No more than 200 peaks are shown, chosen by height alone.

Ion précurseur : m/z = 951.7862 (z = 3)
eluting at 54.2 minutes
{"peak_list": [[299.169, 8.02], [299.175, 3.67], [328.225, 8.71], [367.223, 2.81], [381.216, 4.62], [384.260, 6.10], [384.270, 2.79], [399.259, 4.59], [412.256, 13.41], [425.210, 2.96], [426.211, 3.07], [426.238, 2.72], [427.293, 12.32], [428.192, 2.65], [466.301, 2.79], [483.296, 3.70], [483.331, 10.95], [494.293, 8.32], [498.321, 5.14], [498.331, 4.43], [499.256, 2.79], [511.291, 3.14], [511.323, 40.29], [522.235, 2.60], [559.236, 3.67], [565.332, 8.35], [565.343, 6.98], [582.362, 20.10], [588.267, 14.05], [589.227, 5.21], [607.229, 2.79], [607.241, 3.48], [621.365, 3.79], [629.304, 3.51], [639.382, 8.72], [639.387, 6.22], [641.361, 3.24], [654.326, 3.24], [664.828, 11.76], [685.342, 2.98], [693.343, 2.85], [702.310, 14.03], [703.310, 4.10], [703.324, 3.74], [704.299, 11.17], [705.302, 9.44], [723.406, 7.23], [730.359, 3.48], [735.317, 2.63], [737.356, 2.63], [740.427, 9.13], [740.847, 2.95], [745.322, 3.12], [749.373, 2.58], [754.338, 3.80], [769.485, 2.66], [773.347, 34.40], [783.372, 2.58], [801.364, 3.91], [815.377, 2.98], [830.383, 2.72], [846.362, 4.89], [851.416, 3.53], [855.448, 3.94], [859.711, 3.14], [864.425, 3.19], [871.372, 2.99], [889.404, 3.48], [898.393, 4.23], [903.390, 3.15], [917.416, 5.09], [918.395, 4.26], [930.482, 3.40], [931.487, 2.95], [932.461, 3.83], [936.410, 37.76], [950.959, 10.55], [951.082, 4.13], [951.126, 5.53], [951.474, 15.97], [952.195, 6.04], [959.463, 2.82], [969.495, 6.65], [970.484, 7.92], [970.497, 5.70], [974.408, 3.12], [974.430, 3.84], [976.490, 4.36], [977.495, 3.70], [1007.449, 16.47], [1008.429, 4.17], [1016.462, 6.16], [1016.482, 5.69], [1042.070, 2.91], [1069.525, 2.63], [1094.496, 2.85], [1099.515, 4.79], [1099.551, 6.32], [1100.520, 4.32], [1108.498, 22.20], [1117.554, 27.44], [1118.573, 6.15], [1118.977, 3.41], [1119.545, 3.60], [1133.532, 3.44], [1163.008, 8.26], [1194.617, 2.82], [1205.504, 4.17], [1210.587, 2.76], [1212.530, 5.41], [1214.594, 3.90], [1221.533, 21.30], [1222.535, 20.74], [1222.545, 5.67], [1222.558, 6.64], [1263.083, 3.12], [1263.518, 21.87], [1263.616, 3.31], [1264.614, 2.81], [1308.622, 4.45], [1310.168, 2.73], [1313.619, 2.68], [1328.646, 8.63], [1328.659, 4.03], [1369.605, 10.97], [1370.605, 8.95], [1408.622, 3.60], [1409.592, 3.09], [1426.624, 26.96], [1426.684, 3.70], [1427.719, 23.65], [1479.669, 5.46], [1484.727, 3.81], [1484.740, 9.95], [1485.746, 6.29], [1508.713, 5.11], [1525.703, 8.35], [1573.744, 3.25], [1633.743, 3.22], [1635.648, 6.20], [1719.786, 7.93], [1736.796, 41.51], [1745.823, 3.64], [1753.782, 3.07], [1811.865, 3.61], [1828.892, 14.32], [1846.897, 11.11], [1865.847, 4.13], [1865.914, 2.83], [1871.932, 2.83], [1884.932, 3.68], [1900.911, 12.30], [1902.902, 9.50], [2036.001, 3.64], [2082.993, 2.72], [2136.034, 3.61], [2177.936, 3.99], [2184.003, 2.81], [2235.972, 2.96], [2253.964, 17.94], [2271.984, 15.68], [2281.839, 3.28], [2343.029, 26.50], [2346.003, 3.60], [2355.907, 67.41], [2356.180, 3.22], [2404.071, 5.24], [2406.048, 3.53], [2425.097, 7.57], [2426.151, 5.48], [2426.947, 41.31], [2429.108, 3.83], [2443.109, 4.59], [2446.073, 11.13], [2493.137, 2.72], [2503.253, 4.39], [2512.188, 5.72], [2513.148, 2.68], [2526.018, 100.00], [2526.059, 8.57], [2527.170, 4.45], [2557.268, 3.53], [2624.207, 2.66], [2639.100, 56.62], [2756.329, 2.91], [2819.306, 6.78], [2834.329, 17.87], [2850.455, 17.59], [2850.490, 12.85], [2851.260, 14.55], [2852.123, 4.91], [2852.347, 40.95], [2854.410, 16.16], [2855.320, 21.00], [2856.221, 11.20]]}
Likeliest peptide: LANLVAGTDDFPNVGFNTAYANYYDK
Match confidence: near certain
Other contenders: nothing close
Molecular formula: C130H185N31O42 | Error: +2.6 ppm | Explained intensity: 36% | Backbone bonds with an ion: 19 of 25 | Source protein: Type IV secretion system putative lipoprotein virB7 (bamD, A0A3M7TCI3) | Position in protein: 56-81 | Observed mass: 2852.337 Da
Assigned peaks: y4 (588.267) | y5 +N (702.310) | y6 +A (773.347) | y7 +Y (936.410) | y8 +A (1007.449) | y9 +T (1108.498) | y11 +FN (1369.605) | y12 +G (1426.624) | y13 +V (1525.703) | y15 +PN (1736.796) | y20 (2271.984) | y21 +A (2343.029) | b3 +LAN (299.169) | b4 +L (412.256) | b5 +V (511.323) | b6 +A (582.362) | b7 +G (639.382) | b8 +T (740.427) | b9 +D (855.448) | b10 +D (970.484) | b11 +F (1117.554) | b12 +P (1214.594) | b13 +N (1328.646) | b14 +V (1427.719) | b15 +G (1484.740) | b18 +FNT (1846.897) | y7-H2O (918.395) | y10-NH3 (1205.504) | y12-H2O (1408.622) | y12-NH3 (1409.592) | y16-H2O (1865.847) | y20-H2O (2253.964) | y21-H2O(2+) (1163.008) | b5-NH3 (494.293) | b6-NH3 (565.332) | b7-H2O (621.365) | b8-NH3 (723.406) | b11-H2O (1099.551) | b18-H2O (1828.892) | b19-NH3 (1900.911) | a4 (384.260) | a5 (483.331) | internal-PNVGFN (629.304) | y5 iso1 (703.310) | y11 iso1 (1370.605) | b15 iso1 (1485.746)

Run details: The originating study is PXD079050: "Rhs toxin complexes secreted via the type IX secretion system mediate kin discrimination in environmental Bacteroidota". Sample: Chryseobacterium nematophagum. Experimental condition: material: culture supernatant (secreted proteins); time: overnight culture; extract: TCA precipitation. The digesting enzyme was trypsin. Recorded on timsTOF HT.